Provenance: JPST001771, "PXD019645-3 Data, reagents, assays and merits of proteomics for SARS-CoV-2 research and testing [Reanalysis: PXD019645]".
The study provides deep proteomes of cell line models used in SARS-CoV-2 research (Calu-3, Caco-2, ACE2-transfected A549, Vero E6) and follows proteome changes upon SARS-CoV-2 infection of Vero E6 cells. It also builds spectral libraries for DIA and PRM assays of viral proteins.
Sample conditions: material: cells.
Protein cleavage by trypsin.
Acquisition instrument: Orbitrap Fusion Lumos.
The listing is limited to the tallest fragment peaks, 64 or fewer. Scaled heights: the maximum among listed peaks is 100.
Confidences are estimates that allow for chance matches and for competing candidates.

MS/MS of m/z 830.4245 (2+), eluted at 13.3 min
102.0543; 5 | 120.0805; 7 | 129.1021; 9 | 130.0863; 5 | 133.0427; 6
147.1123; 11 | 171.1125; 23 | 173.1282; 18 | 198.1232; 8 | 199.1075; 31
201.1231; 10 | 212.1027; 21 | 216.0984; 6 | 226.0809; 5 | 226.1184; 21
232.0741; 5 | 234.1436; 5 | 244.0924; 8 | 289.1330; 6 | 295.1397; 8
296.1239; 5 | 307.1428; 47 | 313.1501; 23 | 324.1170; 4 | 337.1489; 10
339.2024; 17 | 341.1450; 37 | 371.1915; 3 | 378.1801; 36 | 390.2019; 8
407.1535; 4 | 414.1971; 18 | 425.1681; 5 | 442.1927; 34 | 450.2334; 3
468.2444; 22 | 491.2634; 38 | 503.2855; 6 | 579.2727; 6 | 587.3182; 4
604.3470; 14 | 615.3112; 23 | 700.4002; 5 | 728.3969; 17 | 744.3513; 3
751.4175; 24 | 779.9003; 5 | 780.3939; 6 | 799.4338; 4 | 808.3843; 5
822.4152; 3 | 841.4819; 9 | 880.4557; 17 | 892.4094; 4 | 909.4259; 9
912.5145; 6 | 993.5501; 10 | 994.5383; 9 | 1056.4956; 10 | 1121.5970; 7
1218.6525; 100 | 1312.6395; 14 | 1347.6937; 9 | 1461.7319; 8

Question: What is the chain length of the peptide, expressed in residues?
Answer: 14 residues long.

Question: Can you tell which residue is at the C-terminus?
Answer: Lysine, K.

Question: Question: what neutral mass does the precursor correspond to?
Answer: 1658.834 Da [(m/z − 1.00728) × 2].

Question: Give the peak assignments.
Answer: 1218.65 [y10], 307.14 [y2], 491.26 [y4], 341.15 [internal PNE], 378.18 [y3], 442.19 [b4], 199.11 [b2], 751.42 [y6], 313.15 [b3], 171.11 [a2], 615.31 [internal PQLEF], 468.24 [internal EPQL], 226.12 [internal PQ], 212.10 [internal PN], 414.20 [a4], 339.20 [internal PQL], 880.46 [y7], 728.40 [internal PQLEFI], 604.35 [y5], 147.11 [y1], 1056.50 [b9], 993.55 [y8], 129.10 [y1-H2O], 909.43 [b8], 1347.69 [y11], 295.14 [b3-H2O], 244.09 [internal NE], 390.20 [internal LEF], 198.12 [internal PQ-CO], 1461.73 [y12], 1121.60 [y9], 120.08 [imm(F)], 780.39 [b7], 216.10 [internal NE-CO], 289.13 [y2-H2O], 503.29 [internal LEFI], 133.04 [imm(C(cam))], 130.09 [y1-NH3], 102.05 [imm(E)], 779.90 [y13++], 226.08 [internal NE-H2O], 296.12 [b3-NH3], 425.17 [b4-NH3], 232.07 [internal AC(cam)], 892.41 [b8-NH3], 587.32 [y5-NH3], 371.19 [internal QLE]

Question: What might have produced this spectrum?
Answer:
- TPNEPQLEFILAC(cam)K [99%]

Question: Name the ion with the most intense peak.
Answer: mz=1218.6525; ion=y10; description=the last 10 residues (PQLEFILACK), charge 1+

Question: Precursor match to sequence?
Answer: Error +0.4 ppm vs. calculated m/z 830.4242.